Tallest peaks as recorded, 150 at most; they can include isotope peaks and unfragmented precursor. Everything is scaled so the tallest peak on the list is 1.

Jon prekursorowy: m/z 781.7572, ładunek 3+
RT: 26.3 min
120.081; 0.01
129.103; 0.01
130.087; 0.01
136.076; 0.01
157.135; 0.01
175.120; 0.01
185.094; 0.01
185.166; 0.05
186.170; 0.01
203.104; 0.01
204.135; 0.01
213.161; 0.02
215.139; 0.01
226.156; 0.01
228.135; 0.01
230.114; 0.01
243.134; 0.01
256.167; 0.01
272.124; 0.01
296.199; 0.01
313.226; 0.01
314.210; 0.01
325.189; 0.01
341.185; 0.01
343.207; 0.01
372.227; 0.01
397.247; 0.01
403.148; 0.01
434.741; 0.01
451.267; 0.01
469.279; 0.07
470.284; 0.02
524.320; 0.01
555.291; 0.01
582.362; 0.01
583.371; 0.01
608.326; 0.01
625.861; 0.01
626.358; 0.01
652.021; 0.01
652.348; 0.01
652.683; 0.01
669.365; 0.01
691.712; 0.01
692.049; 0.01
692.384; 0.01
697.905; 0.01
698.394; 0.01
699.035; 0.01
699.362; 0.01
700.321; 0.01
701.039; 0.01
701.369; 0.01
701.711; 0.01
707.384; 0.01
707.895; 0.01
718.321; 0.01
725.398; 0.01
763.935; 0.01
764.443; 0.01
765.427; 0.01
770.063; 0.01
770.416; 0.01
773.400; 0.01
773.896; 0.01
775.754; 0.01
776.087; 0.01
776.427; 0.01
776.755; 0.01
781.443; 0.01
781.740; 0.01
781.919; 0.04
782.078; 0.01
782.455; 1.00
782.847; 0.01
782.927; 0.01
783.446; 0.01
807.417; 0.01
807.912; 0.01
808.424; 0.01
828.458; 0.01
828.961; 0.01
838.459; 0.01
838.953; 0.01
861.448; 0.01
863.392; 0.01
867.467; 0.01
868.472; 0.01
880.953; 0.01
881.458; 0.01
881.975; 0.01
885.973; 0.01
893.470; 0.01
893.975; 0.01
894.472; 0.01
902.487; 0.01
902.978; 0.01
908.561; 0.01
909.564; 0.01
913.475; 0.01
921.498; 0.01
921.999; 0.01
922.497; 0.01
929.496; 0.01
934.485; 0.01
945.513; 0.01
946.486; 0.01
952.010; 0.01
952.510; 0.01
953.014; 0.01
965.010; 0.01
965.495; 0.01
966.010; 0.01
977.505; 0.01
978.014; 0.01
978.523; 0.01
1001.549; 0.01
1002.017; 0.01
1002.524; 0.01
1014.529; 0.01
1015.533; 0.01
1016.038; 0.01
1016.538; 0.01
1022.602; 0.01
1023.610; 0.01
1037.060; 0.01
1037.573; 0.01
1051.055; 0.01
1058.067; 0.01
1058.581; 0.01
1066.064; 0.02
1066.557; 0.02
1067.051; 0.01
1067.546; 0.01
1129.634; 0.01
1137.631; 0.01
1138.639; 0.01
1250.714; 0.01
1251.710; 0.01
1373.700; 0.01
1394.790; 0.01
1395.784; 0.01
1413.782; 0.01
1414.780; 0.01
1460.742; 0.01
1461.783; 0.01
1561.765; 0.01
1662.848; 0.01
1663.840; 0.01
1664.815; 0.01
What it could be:
- VITTSGEELYIDNPTKIPPAGK - confident, 99%
Modified residues: none
Formula: C105H171N25O35
Theoretical neutral mass: 2342.2369 Da
Precursor error: +5.5 ppm
Protein: Elongation factor 4 (lepA, A0A1M6ABP5)
Fragment matches: 129.103 y1-H2O, 130.087 y1-NH3, 136.076 imm Y, 185.094 TT-H2O internal, 185.166 a2, 186.170 a2 isotope, 203.104 TT internal, 204.135 y2, 213.161 b2, 215.139 IT internal, 243.134 EL internal, 296.199 b3-H2O, 314.210 b3, 372.227 y4, 397.247 b4-H2O, 403.148 SGEE internal, 469.279 y5, 470.284 y5 isotope, 582.362 y6, 625.861 y12^2, 626.358 y12^2 isotope, 698.394 y13-H2O^2, 707.384 y13^2, 763.935 y14^2, 775.754 parent-H2O^3, 776.087 parent-NH3^3, 776.427 parent-NH3^3 isotope, 776.755 parent-NH3^3 2nd isotope, 828.458 y15^2, 828.961 y15^2 isotope, 881.458 b16^2, 908.561 y9, 909.564 y9 isotope, 921.498 y17^2, 921.999 y17^2 isotope, 922.497 y17^2 2nd isotope, 965.010 y18^2, 977.505 b18-H2O^2, 978.014 b18-H2O^2 isotope, 978.523 b18-H2O^2 2nd isotope, 1015.533 y19^2, 1016.038 y19^2 isotope, 1016.538 y19^2 2nd isotope, 1022.602 y10, 1023.610 y10 isotope, 1066.064 y20^2, 1066.557 y20^2 isotope, 1067.051 y20^2 2nd isotope, 1067.546 y20^2 3rd isotope, 1137.631 y11, 1138.639 y11 isotope, 1250.714 y12, 1251.710 y12 isotope, 1413.782 y13, 1414.780 y13 isotope

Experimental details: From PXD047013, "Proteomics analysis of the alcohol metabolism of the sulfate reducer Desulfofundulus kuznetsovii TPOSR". Species of origin: Desulfofundulus sp. TPOSR. Sample details: strain: TPOSR (DSM 110707); genome: GCF_011393055.1; material: cells; treatment: lactate (20 mM) as electron donor; time: mid-exponential phase. The protein sample was treated with trypsin for digestion. The instrument in this experiment was Orbitrap Exploris 480; ions were fragmented by HCD.